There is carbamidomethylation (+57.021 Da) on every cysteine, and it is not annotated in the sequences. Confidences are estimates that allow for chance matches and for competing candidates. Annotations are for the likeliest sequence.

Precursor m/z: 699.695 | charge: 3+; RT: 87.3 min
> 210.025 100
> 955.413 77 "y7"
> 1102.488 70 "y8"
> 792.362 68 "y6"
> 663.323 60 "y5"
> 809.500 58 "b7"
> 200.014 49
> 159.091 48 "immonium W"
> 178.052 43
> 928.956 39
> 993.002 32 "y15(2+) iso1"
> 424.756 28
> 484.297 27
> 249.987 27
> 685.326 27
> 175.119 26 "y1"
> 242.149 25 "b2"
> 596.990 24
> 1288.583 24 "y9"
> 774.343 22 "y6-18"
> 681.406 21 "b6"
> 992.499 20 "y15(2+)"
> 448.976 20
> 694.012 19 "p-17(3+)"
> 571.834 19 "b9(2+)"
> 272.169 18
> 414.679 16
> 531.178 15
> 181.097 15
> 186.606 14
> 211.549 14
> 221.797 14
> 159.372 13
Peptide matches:
1) IQSRPVKWFYESHYTR 99%
Modifications: none
Matched intensity: 54%
Bonds covered: 9 of 15
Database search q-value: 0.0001
Observed mass: 2096.063 Da

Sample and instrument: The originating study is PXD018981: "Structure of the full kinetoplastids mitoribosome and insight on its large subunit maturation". The study covers Leishmania tarentolae and Trypanosoma cruzi cruzi. Proteins were digested with trypsin. Acquired on Q Exactive.